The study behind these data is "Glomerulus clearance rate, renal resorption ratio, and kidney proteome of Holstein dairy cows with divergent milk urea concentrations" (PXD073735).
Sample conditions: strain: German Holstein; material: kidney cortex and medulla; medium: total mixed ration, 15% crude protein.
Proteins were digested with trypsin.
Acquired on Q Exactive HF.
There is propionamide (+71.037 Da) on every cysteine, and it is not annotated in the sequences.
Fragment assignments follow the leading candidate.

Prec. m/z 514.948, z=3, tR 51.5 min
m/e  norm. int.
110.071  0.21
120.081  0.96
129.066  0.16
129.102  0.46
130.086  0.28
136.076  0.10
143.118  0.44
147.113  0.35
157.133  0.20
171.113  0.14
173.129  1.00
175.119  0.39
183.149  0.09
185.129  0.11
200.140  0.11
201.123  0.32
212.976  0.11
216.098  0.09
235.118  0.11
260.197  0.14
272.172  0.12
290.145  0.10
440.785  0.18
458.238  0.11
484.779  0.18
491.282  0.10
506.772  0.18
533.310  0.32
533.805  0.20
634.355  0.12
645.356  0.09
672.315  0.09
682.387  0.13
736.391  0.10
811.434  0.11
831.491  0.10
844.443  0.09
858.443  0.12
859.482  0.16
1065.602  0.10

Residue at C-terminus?
Lysine, symbol K.

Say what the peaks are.
120.08 (imm F) | 129.10 (y1-H2O) | 147.11 (y1) | 533.31 (y10++) | 130.09 (y1-NH3) | 110.07 (imm H) | 484.78 (y9++) | 129.07 (b2) | 634.36 (y12++) | 1065.60 (y10) | 491.28 (y5) | 831.49 (y8) | 736.39 (y14++)

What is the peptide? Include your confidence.
* AGFTTPHQVLGVTSK [99%]